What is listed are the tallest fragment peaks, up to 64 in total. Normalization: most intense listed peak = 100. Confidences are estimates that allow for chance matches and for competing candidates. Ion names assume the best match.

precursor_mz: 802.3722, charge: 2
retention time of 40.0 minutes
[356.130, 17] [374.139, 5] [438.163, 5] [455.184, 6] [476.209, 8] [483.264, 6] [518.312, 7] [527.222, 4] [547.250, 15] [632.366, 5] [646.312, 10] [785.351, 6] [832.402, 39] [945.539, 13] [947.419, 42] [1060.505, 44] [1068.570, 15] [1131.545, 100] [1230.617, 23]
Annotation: y4 at 476.209 | y5 at 547.250 | y6 at 646.312 | y7 at 832.402 | y8 at 947.419 | y9 at 1060.505 | y10 at 1131.545 | y11 at 1230.617 | b5-H2O at 455.184
Best match: DNGSVALDWVAGEDR
Est. probability: 99%
Modified residues: none
Error: +1.5 ppm
Explained intensity: 78%
Bonds covered: 8 of 14
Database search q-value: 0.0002
Neutral mass: 1602.730 Da
Residues whose order the peaks leave open: D1-S4, G12-R15

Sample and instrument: Sample species: Arabidopsis thaliana. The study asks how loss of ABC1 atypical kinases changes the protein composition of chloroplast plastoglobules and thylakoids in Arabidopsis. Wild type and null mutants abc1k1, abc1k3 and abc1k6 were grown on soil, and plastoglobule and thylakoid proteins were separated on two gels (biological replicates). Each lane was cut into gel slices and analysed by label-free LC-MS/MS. Conditions of this sample: strain: Col-0; time: 2.5 weeks growth; medium: soil, 16 hour photoperiod. Peptides were produced with trypsin as the protease. The peptides were measured on Q Exactive.